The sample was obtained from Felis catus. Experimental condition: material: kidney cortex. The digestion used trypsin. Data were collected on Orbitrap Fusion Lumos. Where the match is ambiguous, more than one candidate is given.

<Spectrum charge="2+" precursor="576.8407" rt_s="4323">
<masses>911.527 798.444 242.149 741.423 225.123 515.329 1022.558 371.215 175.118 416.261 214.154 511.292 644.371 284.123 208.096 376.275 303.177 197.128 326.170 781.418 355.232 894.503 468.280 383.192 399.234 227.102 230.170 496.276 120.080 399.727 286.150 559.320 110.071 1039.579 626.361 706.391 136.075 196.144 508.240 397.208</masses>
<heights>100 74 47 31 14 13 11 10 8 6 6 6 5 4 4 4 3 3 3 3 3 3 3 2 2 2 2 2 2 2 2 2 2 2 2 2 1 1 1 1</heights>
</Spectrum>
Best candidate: LQLGPEVLQR, 0.99
Precursor error: +0.5 ppm; Matched intensity: 93%; Cleavages seen: 9 of 9; Measured neutral mass: 1151.667 Da; Residues the ladder does not order: none
Peak identities:
175.118 → y1
214.154 → a2
225.123 → b2-NH3
227.102 → internal PE
242.149 → b2
284.123 → internal GPE
286.150 → y2-NH3
303.177 → y2
326.170 → internal PEV
355.232 → b3
371.215 → y6^2
383.192 → internal GPEV
397.208 → internal LGPE
399.234 → y3-NH3
399.727 → y7^2
416.261 → y3
511.292 → y9-H2O^2
515.329 → y4
626.361 → y5-H2O
644.371 → y5
741.423 → y6
781.418 → y7-NH3
798.444 → y7
894.503 → y8-NH3
911.527 → y8
1022.558 → y9-NH3
1039.579 → y9